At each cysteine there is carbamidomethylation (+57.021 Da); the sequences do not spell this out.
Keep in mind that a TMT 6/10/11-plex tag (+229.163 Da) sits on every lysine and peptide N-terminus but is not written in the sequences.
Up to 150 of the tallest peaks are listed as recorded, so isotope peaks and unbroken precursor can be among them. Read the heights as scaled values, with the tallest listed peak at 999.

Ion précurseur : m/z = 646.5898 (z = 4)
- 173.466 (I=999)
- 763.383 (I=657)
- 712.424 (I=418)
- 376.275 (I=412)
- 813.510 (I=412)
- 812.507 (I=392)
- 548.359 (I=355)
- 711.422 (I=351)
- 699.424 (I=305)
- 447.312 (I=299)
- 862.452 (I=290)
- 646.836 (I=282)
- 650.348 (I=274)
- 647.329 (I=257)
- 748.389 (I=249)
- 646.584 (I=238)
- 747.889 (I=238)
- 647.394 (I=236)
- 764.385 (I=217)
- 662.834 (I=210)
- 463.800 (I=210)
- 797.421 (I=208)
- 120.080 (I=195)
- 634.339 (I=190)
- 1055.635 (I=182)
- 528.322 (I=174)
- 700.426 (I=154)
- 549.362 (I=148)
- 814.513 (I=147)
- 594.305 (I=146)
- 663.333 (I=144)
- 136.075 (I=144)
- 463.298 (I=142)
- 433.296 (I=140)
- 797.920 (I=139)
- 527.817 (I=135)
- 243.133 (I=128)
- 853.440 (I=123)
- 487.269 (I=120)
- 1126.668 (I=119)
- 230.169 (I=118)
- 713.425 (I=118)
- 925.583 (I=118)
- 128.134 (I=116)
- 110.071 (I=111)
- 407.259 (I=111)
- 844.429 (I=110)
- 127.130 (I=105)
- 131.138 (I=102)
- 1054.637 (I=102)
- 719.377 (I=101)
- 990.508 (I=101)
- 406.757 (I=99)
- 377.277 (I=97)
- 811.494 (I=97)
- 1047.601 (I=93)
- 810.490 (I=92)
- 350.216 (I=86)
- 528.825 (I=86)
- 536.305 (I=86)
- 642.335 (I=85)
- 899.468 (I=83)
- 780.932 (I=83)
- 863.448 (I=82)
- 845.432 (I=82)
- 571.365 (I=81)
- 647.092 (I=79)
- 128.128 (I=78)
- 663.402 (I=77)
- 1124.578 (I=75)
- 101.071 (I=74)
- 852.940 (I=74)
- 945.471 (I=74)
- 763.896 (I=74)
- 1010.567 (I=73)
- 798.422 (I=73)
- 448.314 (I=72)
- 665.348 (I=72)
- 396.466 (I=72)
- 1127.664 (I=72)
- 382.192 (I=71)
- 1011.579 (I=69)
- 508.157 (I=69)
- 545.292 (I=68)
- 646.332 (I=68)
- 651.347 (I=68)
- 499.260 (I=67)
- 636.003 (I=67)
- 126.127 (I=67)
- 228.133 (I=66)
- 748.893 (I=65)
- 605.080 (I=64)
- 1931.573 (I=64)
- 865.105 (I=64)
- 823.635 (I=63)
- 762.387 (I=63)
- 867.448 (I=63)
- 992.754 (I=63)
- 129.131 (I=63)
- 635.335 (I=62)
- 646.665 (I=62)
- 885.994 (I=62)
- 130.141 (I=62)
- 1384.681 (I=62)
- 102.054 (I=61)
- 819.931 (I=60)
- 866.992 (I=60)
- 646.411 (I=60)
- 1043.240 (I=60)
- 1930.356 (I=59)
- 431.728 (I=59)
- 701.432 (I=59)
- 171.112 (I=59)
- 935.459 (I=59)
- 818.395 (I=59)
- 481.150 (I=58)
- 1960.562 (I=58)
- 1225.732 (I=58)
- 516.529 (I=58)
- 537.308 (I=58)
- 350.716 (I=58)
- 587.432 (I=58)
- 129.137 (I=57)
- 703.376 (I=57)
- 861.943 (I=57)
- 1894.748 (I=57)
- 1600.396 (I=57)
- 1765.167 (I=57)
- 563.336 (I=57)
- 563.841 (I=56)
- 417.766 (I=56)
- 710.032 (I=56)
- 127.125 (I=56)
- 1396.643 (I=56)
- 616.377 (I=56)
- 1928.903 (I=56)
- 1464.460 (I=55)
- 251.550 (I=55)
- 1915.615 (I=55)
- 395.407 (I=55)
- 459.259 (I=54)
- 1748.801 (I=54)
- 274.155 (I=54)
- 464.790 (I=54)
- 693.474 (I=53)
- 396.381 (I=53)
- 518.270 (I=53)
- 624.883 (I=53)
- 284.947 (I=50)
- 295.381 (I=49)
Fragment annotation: y1 at 376.28, y2 at 433.30, y4 at 650.35, y6 at 844.43, y7 at 945.47, y9(2+) at 594.31, y10(2+) at 662.83, y11(2+) at 719.38, y12(2+) at 747.89, y13(2+) at 797.42, b3 at 487.27, b4 at 634.34, b5 at 763.38, b6 at 862.45, b7 at 990.51, b13(2+) at 819.93, y14-NH3(2+) at 852.94, b14-NH3(2+) at 861.94, parent-NH3(4+) at 642.34, immonium Q at 101.07, immonium E at 102.05, immonium H at 110.07, immonium F at 120.08, cleaved tag at 230.17, tag reporter at 126.13, tag reporter at 127.13, tag reporter at 127.13, tag reporter at 128.13, tag reporter at 128.13, tag reporter at 129.13, tag reporter at 129.14, tag reporter at 130.14, tag reporter at 131.14, y1 M+1 at 377.28, y4 M+1 at 651.35, y10(2+) M+1 at 663.33, y12(2+) M+1 at 748.39, y12(2+) M+2 at 748.89, b5 M+1 at 764.39, y13(2+) M+1 at 797.92, y13(2+) M+2 at 798.42, y6 M+1 at 845.43, y14-NH3(2+) M+1 at 853.44, b6 M+1 at 863.45
Ranked matches:
  DAAFEVQVGLHELTGHGCGK | almost certain, 99%
Modifications: only the fixed ones | Matched intensity: 34% | Bonds covered: 14 of 19 | Protein: Dipeptidyl peptidase 3 (CTHT_0009590, G0S0D1) | Position in protein: 437-456 | Neutral mass: 2582.330 Da
Probably co-isolated: VIEQLLEAVYTAK/3 at m/z 645.72, with y2 at 447.31, y3 at 548.36, b3 at 571.37, b4 at 699.42, y4 at 711.42, y5 at 810.49, b5 at 812.51, y7 at 1010.57, b7 at 1054.64

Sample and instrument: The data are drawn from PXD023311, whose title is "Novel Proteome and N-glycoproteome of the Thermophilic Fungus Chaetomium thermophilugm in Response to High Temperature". Sample source (organism): Thermochaetoides thermophila. Conditions of this sample: strain: CGMCC 3.17990; material: mycelium; medium: CCM medium; time: 3 days growth; temperature: 30, 50 and 55 °C mixed in one TMT set; fraction: 1. Digestion of the proteins employed trypsin. For these measurements the instrument was Q Exactive Plus and fragmentation was done by HCD.